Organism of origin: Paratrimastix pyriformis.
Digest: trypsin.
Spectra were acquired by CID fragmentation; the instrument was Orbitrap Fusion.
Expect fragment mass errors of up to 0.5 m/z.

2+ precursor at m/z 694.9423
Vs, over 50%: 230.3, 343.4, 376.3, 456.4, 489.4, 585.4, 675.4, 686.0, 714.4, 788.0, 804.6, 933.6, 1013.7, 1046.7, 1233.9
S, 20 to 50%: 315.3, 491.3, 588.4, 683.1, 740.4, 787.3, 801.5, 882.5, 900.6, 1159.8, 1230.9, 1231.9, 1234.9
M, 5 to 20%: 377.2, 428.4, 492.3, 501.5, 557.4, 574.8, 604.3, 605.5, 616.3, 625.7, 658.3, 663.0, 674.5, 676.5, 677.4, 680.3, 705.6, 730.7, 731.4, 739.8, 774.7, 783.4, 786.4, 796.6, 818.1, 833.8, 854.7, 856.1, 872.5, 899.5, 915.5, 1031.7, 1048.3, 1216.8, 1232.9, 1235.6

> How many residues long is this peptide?
Length: 8 residues.

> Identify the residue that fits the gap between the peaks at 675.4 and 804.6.
The gap equals 129.2 and corresponds to glutamate (E), which has a residue mass of 129.0.

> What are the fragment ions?
376.3 y1, 489.4 y2, 588.4 y3, 675.4 y4, 804.6 y5, 933.6 y6, 1046.7 y7, 343.4 b1, 456.4 b2, 585.4 b3, 714.4 b4, 801.5 b5, 900.6 b6, 1013.7 b7, 658.3 y4-NH3, 915.5 y6-H2O, 783.4 b5-H2O, 882.5 b6-H2O, 315.3 a1, 428.4 a2, 557.4 a3, 686.0 parent-H2O^2+, 377.2 y1 isotope, 676.5 y4 isotope

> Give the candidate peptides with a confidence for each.
1) [+229.1629]-LLEESVLK[+229.1629] (prob. 0.99)

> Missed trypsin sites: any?
No missed sites.

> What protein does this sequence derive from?
Uncharacterized protein (PAPYR_4690, A0ABQ8UJJ0), residues 512 to 519.

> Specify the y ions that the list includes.
y1, y2, y3, y4, y5, y6 and y7.